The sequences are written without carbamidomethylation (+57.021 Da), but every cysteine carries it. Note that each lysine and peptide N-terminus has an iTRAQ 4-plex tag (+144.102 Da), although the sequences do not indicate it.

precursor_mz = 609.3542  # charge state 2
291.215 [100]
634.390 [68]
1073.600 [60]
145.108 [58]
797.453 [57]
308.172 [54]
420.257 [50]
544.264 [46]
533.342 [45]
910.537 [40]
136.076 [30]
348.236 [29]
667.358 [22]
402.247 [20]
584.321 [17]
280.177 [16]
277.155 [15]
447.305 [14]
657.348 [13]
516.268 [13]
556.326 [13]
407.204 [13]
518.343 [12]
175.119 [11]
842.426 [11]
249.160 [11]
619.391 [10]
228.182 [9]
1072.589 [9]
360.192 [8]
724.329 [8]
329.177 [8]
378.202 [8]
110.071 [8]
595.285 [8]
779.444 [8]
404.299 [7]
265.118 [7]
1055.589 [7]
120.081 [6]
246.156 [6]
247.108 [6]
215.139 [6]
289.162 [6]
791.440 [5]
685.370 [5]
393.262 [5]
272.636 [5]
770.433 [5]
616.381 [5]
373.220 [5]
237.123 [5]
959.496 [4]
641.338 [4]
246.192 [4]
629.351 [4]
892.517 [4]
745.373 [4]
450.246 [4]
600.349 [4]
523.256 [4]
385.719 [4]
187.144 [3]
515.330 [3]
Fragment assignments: 136.08 [imm(Y)], 145.11 [tag ion], 187.14 [int TL-CO], 215.14 [int TL], 237.12 [int YT-CO], 247.11 [int YT-H2O], 249.16 [int LY-CO], 265.12 [int YT], 277.16 [int LY], 280.18 [a1], 291.22 [y1], 308.17 [b1], 360.19 [int LYT-H2O], 378.20 [int LYT], 393.26 [a2], 402.25 [y2-H2O], 420.26 [y2], 515.33 [y3-H2O], 533.34 [y3], 556.33 [a3], 584.32 [b3], 600.35 [parent-H2O(2+)], 616.38 [y4-H2O], 634.39 [y4], 667.36 [b4-H2O], 685.37 [b4], 779.44 [y5-H2O], 797.45 [y5], 910.54 [y6]
Peptide call: YLYTLEK
ID confidence: 99%
Modified residues: only the fixed ones
Intensity explained: 65%
Bond coverage: 6 of 6

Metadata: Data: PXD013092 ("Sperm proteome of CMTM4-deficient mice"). Derived from Mus musculus. The sample: material: sperm; itraq mix: Cmtm4 knockout and wild type. Proteolysis was carried out with trypsin. The instrument used was Q Exactive.